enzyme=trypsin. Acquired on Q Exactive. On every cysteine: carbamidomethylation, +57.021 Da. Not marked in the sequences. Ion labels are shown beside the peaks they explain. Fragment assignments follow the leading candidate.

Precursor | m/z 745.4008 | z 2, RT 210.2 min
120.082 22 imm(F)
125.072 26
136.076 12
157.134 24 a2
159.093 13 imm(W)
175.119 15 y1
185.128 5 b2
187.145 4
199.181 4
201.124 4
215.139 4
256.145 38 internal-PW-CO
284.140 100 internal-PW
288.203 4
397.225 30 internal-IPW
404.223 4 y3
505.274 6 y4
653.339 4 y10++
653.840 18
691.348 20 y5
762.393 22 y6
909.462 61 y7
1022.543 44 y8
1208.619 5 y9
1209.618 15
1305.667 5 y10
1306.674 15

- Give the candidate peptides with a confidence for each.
  AIPWIFAWTQTR
Match confidence: 0.99

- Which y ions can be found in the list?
  y1, y3, y4, y5, y6, y7, y8, y9 and y10.

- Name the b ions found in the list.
  b2.